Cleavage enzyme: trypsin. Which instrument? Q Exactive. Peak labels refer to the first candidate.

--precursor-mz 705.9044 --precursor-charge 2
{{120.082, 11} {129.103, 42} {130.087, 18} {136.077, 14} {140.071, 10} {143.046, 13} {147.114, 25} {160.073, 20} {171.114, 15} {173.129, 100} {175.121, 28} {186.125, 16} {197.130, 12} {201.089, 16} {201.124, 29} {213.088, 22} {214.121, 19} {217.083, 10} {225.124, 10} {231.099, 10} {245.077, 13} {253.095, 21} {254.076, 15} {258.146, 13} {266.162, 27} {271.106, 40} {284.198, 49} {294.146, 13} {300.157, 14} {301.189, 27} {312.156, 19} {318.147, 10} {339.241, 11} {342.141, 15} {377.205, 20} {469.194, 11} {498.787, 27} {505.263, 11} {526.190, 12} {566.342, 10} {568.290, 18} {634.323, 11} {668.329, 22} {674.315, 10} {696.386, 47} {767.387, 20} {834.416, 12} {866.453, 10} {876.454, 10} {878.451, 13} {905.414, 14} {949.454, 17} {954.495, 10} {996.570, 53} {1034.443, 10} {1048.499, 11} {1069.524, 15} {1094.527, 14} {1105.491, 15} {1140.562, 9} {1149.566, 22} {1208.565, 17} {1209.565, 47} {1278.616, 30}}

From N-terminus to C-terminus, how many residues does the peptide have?
13 residues.

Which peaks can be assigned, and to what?
- y1 +K, 147.114
- y3 +PG, 301.189
- y5 +HK, 566.342
- y9, 996.570
- y9(2+), 498.787
- b2 +IG, 171.114
- b3 +I, 284.198
- y1-H2O, 129.103
- y1-NH3, 130.087
- y2-H2O, 186.125
- imm. Y, 136.077

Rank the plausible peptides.
IGIMPGYIHKPGK (firm)

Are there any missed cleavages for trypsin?
No, none.